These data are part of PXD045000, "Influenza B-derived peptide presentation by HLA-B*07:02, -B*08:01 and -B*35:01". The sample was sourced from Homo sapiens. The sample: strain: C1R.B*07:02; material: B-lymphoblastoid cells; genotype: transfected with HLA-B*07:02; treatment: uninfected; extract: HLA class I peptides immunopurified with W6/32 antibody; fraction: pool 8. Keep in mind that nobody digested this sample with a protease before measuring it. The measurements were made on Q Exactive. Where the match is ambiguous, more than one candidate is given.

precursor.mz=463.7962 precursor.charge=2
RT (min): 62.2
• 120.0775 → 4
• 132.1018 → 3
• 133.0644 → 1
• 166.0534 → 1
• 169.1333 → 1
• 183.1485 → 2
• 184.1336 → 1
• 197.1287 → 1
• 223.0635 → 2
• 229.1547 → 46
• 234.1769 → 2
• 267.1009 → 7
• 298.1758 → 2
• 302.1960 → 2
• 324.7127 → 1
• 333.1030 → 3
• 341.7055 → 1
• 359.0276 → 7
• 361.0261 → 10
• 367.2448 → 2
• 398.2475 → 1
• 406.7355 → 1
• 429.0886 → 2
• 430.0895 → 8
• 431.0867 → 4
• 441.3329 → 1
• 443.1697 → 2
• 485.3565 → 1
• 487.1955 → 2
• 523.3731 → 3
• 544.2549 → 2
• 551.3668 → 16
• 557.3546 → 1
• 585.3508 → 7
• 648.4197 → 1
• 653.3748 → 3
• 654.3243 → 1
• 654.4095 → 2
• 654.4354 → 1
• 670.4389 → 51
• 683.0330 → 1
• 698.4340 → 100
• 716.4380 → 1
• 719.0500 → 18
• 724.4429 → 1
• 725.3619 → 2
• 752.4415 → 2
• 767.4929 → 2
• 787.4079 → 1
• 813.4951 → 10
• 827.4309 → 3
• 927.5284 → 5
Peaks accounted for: 132.1018: y1 +L | 229.1547: y2 +P | 716.4380: y6 | 813.4951: y7 +P | 367.2448: b3 +LPR | 551.3668: b5 +LA | 698.4340: b6 +F | 398.2475: b7++ +P | 183.1485: a2 | 523.3731: a5 | 670.4389: a6 | 585.3508: PRLAF internal
Top hit: LPRLAFPL 99%
Modified residues: none | Mass error: +3.2 ppm | Protein match: Plasma alpha-L-fucosidase (FUCA2, Q9BTY2) | Position in protein: 6-13 | Organism: Homo sapiens | Precursor neutral mass: 925.578 Da